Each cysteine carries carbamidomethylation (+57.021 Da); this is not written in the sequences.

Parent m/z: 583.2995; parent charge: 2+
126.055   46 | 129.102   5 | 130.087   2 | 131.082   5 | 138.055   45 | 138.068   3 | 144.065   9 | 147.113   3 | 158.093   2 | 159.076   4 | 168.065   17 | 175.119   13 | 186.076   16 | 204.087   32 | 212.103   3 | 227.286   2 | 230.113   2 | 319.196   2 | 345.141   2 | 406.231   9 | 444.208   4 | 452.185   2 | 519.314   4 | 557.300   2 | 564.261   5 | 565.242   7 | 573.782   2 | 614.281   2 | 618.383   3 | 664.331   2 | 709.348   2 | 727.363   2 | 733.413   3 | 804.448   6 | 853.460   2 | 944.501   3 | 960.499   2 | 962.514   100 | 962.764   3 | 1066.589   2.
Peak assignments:
* 147.113 = y(1) +K
* 319.196 = y(3) +TA
* 406.231 = y(4) +S
* 519.314 = y(5) +I
* 618.383 = y(6) +V
* 733.413 = y(7) +D
* 804.448 = y(8) +A
* 159.076 = b(2) +SA
* 230.113 = b(3) +A
* 345.141 = b(4) +D
* 444.208 = b(5) +V
* 557.300 = b(6) +I
* 129.102 = y(1)-H2O
* 130.087 = y(1)-NH3
* 212.103 = b(3)-H2O
* 727.363 = b(8)-H2O
* 131.082 = a(2)
* 138.055 = HexNAc fragment oxonium
* 144.065 = HexNAc fragment oxonium
* 168.065 = HexNAc-2H2O oxonium
* 186.076 = HexNAc-H2O oxonium
* 204.087 = HexNAc oxonium
* 962.514 = Y0
Sequences that fit:
  SAADVISTAK plus O-linked sugar of composition HexNAc1 (+203.079 Da), site not determined [high]
Measured neutral mass: 1164.584 Da

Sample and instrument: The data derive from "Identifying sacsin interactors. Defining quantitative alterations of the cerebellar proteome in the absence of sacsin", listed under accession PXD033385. Species listed for the study: Homo sapiens and Mus musculus. Recorded for this sample: strain: C57BL/6; material: cerebellum; genotype: Sacs knockout; extract: whole tissue lysate (8 M urea); method: Orbitrap Exploris 480. Proteolytic enzyme: trypsin. Spectra were acquired by HCD fragmentation.